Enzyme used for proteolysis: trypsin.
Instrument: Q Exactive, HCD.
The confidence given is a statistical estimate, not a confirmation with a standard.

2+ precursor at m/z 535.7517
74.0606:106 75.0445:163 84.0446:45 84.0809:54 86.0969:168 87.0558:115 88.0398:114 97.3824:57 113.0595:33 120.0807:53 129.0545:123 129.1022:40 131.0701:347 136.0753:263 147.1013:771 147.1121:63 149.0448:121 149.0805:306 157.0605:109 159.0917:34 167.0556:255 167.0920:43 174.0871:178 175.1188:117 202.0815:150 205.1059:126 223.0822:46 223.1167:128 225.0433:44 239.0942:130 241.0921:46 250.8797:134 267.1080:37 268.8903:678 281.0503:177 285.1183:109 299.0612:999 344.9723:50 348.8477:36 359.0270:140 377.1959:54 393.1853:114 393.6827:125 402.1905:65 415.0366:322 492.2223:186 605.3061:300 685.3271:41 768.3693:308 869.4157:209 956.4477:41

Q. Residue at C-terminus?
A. R, that is, arginine.

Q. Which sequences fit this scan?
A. NSTYIDMAR (secure)

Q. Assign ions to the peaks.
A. y1 175.12 | y3 377.20 | y4 492.22 | y5 605.31 | y6 768.37 | y7 869.42 | y8 956.45 | b2 202.08 | b3-H2O 285.12 | a1 87.06 | a2 174.09 | imm. T 74.06 | imm. L/I 86.10 | imm. D 88.04 | imm. Y 136.08

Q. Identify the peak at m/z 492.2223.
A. mz=492.2223; ion=y4; description=the last 4 residues (DMAR), charge 1+